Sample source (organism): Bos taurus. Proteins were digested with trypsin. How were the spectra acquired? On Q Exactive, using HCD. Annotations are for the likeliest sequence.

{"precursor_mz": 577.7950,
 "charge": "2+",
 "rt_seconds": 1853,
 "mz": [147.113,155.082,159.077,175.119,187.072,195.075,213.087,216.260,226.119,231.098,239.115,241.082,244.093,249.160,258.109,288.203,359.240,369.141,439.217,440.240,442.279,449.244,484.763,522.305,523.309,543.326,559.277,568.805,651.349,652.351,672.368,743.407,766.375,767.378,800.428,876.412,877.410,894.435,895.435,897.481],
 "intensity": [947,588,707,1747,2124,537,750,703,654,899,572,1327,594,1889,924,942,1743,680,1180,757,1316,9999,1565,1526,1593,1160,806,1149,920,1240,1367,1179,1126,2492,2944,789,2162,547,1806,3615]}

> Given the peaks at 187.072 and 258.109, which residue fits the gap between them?
It works out to 71.037, which fits alanine (A) (residue mass 71.037).

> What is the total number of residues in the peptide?
Number of residues: 12.

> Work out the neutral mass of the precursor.
In daltons, 1153.575, from (m/z − 1.00728) × 2.

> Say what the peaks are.
y1 +R = 175.119; y2 +L = 288.203; y4 +PG = 442.279; y5 +T = 543.326; y6 +E = 672.368; y7 +A = 743.407; y8 +G = 800.428; y9 +P = 897.481; y9²⁺ = 449.244; y10²⁺ +A = 484.763; b2 +GE = 187.072; b3 +A = 258.109; y9-H2O²⁺ = 440.240; a2 = 159.077; int. PG = 155.082; int. ET-H2O = 213.087; int. APG = 226.119; int. ET = 231.098

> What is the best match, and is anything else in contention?
GEAPGAETPGLR
Confidence: 99%
Likely co-fragmented peptide: EEQDEYALR (2+), giving y3 = 359.240; y4 = 522.305; y5 = 651.349; y6 = 766.375; y7 = 894.435